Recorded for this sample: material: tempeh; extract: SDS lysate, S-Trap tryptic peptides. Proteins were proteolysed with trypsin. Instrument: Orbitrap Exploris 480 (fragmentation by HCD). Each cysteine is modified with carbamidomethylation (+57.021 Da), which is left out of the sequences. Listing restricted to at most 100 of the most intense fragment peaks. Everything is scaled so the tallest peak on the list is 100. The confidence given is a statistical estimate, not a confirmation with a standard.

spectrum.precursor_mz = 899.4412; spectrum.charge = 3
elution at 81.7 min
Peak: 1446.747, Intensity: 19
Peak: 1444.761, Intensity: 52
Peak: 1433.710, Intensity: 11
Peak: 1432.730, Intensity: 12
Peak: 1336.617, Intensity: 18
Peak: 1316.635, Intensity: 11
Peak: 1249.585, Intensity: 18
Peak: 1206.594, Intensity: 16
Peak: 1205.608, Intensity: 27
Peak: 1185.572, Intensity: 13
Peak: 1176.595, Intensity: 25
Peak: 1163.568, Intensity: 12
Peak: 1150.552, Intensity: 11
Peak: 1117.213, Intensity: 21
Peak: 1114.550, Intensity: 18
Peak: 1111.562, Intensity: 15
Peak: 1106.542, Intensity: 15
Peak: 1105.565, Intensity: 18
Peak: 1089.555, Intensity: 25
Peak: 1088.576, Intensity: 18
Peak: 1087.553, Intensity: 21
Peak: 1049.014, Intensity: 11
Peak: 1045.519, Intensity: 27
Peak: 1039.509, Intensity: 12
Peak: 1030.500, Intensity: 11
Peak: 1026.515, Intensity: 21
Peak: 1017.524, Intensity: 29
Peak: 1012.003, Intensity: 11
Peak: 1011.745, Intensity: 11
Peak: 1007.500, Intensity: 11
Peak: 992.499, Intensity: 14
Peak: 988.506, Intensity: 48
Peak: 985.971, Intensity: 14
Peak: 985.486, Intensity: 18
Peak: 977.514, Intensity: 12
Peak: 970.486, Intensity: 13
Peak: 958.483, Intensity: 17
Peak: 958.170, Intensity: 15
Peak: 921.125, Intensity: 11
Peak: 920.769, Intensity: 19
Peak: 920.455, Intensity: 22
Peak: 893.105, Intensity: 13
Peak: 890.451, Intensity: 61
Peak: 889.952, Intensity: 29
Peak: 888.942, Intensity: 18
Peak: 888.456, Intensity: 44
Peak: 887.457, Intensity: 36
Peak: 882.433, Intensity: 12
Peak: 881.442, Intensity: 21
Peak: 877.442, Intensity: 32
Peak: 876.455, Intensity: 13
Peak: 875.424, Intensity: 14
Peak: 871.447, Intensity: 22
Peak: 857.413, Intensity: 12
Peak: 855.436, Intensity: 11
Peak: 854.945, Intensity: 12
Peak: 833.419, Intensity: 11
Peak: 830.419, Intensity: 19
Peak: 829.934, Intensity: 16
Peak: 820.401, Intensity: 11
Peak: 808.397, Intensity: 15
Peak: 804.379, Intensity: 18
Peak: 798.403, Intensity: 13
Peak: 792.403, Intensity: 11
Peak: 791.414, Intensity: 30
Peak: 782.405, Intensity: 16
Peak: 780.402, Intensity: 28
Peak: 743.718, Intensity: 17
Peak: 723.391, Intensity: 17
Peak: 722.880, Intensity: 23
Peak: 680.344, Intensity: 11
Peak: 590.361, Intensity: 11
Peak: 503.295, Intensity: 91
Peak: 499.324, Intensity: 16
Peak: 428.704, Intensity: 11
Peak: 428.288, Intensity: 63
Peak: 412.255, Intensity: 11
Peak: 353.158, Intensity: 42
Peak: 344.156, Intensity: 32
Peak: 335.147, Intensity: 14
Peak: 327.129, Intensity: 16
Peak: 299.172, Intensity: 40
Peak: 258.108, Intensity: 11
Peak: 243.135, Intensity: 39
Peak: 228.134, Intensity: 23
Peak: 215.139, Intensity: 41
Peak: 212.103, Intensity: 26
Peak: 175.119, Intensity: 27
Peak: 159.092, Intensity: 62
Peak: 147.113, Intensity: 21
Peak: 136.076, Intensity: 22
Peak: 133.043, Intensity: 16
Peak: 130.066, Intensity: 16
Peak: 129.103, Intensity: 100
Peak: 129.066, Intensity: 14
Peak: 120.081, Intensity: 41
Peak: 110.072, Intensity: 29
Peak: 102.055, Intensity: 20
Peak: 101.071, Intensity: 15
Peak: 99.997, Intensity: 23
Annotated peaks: 102.055 [a_1]; 129.103 [y_1-H2O]; 133.043 [imm(C(cam))]; 136.076 [imm(Y)]; 147.113 [y_1]; 428.288 [y_4]; 499.324 [y_5]; 680.344 [b_12 2+]; 857.413 [b_7-H2O]; 875.424 [b_7]; 887.457 [y_8]; 888.456 [y_8 iso1]; 893.105 [p-H2O 3+]; 970.486 [b_8-H2O]; 988.506 [b_8]; 1087.553 [b_9]; 1089.555 [y_10]; 1249.585 [y_11]; 1336.617 [y_12]
Match: EYKPELDIVSNASCTTN(deam)CLAPLAK via the M+1 peak (probable, 90%)
Modifications: deamidation on N17
Chemical formula: C115H187N29O41S2
Calculated monoisotopic mass: 2694.2881 Da
Share of listed intensity explained: 24%